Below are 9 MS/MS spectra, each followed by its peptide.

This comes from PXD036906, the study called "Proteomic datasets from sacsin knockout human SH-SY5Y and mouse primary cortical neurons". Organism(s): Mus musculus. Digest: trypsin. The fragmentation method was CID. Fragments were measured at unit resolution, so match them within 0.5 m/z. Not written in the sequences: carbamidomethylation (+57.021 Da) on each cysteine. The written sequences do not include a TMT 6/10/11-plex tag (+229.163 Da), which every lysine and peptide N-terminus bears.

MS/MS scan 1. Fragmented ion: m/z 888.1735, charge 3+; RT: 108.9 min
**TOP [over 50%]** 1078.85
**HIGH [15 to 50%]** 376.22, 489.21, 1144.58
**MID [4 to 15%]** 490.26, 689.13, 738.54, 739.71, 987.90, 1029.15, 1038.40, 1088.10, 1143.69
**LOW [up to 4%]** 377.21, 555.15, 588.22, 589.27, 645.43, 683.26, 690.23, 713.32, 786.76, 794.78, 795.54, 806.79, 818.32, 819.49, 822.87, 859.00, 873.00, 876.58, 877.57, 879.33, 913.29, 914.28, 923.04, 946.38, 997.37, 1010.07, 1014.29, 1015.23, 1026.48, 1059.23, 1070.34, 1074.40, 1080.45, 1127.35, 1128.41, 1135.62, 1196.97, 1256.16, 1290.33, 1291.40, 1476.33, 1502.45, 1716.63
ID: IQELEATLYNALQQETVIK
Conf.: high, 99%
Formula: C114[13C]8H202N26[15N]2O37
Monoisotopic mass: 2661.4995 Da
Precursor error: -0.3 ppm
Labelled peaks: y1 = 376.22 | y1 iso1 = 377.21 | y2 = 489.21 | y2 iso1 = 490.26 | y3 = 588.22 | y3 iso1 = 589.27 | b11^2+ = 738.54 | b12^2+ = 794.78 | y5 = 818.32 | b14^2+ = 923.04 | y6 = 946.38 | b15^2+ = 987.90 | b16-H2O^2+ = 1029.15 | b16^2+ = 1038.40 | b17-H2O^2+ = 1078.85 | b18^2+ = 1144.58

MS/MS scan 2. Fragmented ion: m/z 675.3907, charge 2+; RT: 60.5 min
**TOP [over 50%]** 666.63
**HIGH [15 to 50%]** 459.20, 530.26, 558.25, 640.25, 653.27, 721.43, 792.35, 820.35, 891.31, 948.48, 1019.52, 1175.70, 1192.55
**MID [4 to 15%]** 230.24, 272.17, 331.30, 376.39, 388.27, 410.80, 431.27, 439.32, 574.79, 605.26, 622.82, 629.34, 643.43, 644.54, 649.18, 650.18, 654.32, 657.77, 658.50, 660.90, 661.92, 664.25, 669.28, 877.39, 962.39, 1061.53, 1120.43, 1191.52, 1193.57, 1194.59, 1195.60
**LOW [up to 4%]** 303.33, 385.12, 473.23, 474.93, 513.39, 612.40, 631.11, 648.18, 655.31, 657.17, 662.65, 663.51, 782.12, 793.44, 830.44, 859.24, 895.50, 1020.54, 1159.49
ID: TGAVYVGAINR
Conf.: high, 99%
Formula: C57[13C]4H101N16[15N]O17
Monoisotopic mass: 1348.7666 Da
Precursor error: +0.2 ppm
Labelled peaks: y3-NH3 = 385.12 | b2 = 388.27 | a3 = 431.27 | b3 = 459.20 | y4 = 473.23 | y5 = 530.26 | b4 = 558.25 | y6 = 629.34 | precursor-H2O^2+ = 666.63 | b5 = 721.43 | y7 = 792.35 | y7 iso1 = 793.44 | b6 = 820.35 | b7 = 877.39 | y8 = 891.31 | b8 = 948.48 | y9 = 962.39 | y10 = 1019.52 | y10 iso1 = 1020.54 | b9 = 1061.53 | b10 = 1175.70

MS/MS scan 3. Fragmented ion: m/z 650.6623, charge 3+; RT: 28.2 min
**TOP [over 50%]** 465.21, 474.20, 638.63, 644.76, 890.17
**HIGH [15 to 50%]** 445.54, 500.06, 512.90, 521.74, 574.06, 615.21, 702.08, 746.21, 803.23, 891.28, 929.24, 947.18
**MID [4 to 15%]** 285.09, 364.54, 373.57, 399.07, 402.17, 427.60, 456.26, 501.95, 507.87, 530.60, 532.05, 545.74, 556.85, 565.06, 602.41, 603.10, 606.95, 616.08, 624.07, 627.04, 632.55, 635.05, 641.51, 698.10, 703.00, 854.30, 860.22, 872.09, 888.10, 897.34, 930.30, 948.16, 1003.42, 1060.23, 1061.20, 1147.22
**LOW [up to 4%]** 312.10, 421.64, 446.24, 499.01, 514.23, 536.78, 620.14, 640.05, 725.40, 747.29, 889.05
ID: SQSLTNSLSTSDTSHR
Conf.: high, 99%
Formula: C75[13C]4H133N24[15N]O32
Monoisotopic mass: 1948.9653 Da
Precursor error: -0.1 ppm
Labelled peaks: y2 = 312.10 | y3 = 399.07 | y8^2+ = 445.54 | b7^2+ = 474.20 | y4 = 500.06 | y9^2+ = 501.95 | b8-H2O^2+ = 521.74 | b8^2+ = 530.60 | b3 = 532.05 | y10^2+ = 545.74 | b9-H2O^2+ = 565.06 | b9^2+ = 574.06 | y11^2+ = 602.41 | y5 = 615.21 | precursor-H2O^3+ = 644.76 | y6 = 702.08 | y6 iso1 = 703.00 | b5 = 746.21 | b5 iso1 = 747.29 | y7 = 803.23 | b6 = 860.22 | y8 = 890.17 | y8 iso1 = 891.28 | b7-H2O = 929.24 | b7 = 947.18 | b7 iso1 = 948.16 | y9 = 1003.42 | b8 = 1060.23 | b8 iso1 = 1061.20

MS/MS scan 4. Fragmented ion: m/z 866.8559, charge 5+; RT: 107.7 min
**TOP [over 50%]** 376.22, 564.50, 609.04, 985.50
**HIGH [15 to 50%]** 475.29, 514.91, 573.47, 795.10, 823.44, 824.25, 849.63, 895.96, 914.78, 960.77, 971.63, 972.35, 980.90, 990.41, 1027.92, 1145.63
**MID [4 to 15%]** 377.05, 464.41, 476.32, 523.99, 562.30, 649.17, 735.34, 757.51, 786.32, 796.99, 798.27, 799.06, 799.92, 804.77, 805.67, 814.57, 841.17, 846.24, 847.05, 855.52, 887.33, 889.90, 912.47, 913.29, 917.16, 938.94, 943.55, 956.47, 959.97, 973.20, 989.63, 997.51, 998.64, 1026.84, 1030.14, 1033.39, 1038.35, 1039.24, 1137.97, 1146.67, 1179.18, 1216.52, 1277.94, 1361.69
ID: TELVSSVTVAPVTSENVNPVCSGGAGPAAVGNSETLSSVK
Conf.: fairly high, 90%
Formula: C178[13C]8H311N47[15N]2O66S
Monoisotopic mass: 4329.2416 Da
Precursor error: +0.4 ppm
Labelled peaks: y1 = 376.22 | y1 iso1 = 377.05 | y2 = 475.29 | y2 iso1 = 476.32 | y3 = 562.30 | b10^2+ = 609.04 | y14^2+ = 795.10 | y15^2+ = 823.44 | b9 = 1145.63 | b9 iso1 = 1146.67 | b10 = 1216.52

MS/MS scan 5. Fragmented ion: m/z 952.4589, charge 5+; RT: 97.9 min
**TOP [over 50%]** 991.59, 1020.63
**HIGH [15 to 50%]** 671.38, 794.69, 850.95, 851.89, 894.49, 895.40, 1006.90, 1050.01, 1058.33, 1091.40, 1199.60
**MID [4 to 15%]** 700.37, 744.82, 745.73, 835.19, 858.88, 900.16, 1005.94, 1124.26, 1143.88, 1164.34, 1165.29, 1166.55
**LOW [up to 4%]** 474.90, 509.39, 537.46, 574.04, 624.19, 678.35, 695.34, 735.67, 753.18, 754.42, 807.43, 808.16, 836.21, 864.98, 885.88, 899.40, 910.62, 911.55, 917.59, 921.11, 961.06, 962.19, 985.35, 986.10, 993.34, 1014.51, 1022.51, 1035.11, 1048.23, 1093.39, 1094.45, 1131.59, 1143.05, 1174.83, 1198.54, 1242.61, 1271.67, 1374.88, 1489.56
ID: AMCGGELSEPAGVVLSPDWPQSYSPGQDCVWGLHVQEEK
Conf.: fairly high, 90%
Formula: C203[13C]8H319N51[15N]2O66S3
Monoisotopic mass: 4757.2606 Da
Precursor error: -0.5 ppm
Labelled peaks: b13^2+ = 744.82 | b14^2+ = 794.69 | b6 = 835.19 | b6 iso1 = 836.21 | b15^2+ = 850.95 | y20^3+ = 858.88 | b16^2+ = 894.49 | y23^3+ = 991.59 | y15^2+ = 1005.94 | y24^3+ = 1020.63 | y16^2+ = 1050.01 | y25^3+ = 1058.33 | y28^3+ = 1143.05 | b9 = 1164.34 | b9 iso1 = 1165.29

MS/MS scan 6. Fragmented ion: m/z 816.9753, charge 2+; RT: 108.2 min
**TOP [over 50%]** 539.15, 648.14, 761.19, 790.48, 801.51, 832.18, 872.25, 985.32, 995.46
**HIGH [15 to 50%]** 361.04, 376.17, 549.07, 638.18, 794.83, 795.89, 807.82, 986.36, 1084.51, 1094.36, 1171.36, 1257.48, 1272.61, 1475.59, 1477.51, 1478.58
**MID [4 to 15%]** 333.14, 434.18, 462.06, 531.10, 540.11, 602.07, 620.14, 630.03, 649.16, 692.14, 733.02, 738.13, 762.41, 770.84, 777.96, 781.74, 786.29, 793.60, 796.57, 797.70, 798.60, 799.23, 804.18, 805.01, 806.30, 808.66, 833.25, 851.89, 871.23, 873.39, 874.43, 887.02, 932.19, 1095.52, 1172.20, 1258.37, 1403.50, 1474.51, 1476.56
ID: MTSVIAYVYK
Conf.: high, 99%
Formula: C71[13C]8H127N13[15N]2O19S
Monoisotopic mass: 1631.9362 Da
Precursor error: -0.1 ppm
Labelled peaks: a1 = 333.14 | b1 = 361.04 | y1 = 376.17 | a2 = 434.18 | b2 = 462.06 | b3-H2O = 531.10 | y2 = 539.15 | y2 iso1 = 540.11 | b3 = 549.07 | a4 or y3-H2O = 620.14 | b4-H2O = 630.03 | y3 = 638.18 | b4 = 648.14 | b4 iso1 = 649.16 | b5 = 761.19 | y4 = 801.51 | precursor-H2O^2+ = 807.82 | b6 = 832.18 | b6 iso1 = 833.25 | y5 = 872.25 | y5 iso1 = 873.39 | y6 = 985.32 | y6 iso1 = 986.36 | b7 = 995.46 | y7 = 1084.51 | b8 = 1094.36 | b8 iso1 = 1095.52 | y8 = 1171.36 | y8 iso1 = 1172.20 | b9 = 1257.48 | b9 iso1 = 1258.37 | y9 = 1272.61

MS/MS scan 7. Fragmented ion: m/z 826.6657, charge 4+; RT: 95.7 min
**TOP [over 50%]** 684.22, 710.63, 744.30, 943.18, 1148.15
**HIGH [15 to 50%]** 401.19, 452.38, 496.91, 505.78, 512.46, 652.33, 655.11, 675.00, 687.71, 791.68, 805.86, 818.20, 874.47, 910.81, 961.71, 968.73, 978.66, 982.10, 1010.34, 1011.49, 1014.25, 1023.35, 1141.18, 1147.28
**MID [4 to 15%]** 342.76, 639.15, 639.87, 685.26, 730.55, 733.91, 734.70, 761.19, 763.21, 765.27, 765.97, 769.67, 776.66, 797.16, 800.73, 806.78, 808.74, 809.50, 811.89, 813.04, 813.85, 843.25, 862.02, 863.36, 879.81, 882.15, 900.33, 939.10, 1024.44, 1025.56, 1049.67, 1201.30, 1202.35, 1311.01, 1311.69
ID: TSSFLSSAPVAAAPELYGACAPELPGEPER
Conf.: fairly high, 90%
Formula: C143[13C]4H228N35[15N]O48S
Monoisotopic mass: 3302.6332 Da
Precursor error: +0.1 ppm
Labelled peaks: y6^2+ = 342.76 | y3 = 401.19 | b4 = 652.33 | b12^2+ = 675.00 | y6 = 684.22 | y6 iso1 = 685.26 | b5 = 765.27 | y7 = 797.16 | b16^2+ = 879.81 | y17^2+ = 943.18 | b17^2+ = 961.71 | y18^2+ = 978.66 | b8 = 1010.34 | b8 iso1 = 1011.49 | y19^2+ = 1014.25 | y9 = 1023.35 | y9 iso1 = 1024.44 | b19^2+ = 1025.56 | y20^2+ = 1049.67 | b21^2+ = 1141.18 | y22^2+ = 1147.28 | b24^2+ = 1311.01

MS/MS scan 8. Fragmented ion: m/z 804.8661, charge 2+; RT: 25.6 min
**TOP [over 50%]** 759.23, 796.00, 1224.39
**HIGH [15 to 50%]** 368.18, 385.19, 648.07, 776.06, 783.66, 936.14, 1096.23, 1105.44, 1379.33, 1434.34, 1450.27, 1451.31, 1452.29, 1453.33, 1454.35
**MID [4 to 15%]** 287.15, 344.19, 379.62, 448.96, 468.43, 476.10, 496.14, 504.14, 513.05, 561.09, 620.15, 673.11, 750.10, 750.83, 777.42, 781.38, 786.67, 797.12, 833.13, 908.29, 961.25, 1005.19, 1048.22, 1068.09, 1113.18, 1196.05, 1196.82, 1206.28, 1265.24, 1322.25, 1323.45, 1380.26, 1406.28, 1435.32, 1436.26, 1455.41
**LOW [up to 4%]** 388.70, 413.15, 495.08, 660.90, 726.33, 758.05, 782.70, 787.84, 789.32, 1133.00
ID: GGCGSQCCQPIR
Conf.: high, 99%
Formula: C59[13C]4H106N21[15N]O21S3
Monoisotopic mass: 1607.7170 Da
Precursor error: +0.4 ppm
Labelled peaks: b1 = 287.15 | b2 = 344.19 | y3-NH3 = 368.18 | y3 = 385.19 | a3 = 476.10 | y4-H2O = 495.08 | y4-NH3 = 496.14 | b3 = 504.14 | y4 = 513.05 | b4 = 561.09 | a5 = 620.15 | b5 = 648.07 | y5 = 673.11 | b6-H2O = 758.05 | b6-NH3 = 759.23 | b6 = 776.06 | precursor-H2O^2+ = 796.00 | y6 = 833.13 | a7 = 908.29 | b7 = 936.14 | y7 = 961.25 | y8 = 1048.22 | b8 = 1096.23 | y9 = 1105.44 | b9-H2O = 1206.28 | b9 = 1224.39 | y10 = 1265.24 | y11 = 1322.25 | b11 = 1434.34 | b11 iso1 = 1435.32

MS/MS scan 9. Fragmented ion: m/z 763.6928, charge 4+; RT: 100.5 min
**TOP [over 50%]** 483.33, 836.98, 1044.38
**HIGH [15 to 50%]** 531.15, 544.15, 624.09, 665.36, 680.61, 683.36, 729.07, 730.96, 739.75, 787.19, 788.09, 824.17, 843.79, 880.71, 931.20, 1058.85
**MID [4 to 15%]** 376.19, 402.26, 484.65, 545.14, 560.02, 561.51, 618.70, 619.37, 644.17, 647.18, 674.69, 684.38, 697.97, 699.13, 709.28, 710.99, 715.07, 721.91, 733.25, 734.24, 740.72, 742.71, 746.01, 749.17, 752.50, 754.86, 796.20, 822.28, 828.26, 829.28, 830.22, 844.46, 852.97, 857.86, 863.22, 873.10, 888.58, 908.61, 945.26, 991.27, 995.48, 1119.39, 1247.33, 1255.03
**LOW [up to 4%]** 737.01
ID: SFALEPLSTTALILEDRPPNLPAK
Conf.: fairly high, 90%
Formula: C134[13C]8H233N31[15N]2O40
Monoisotopic mass: 3050.7422 Da
Precursor error: -0.0 ppm
Labelled peaks: y1 = 376.19 | y7^2+ = 483.33 | y3 = 544.15 | y3 iso1 = 545.14 | y8^2+ = 561.51 | y10^2+ or y17-H2O^3+ = 683.36 | b12-H2O^2+ = 721.91 | b12^2+ = 730.96 | y13^2+ = 852.97 | y14^2+ = 888.58 | b15^2+ = 908.61 | b17^2+ = 1044.38 | b21^2+ = 1255.03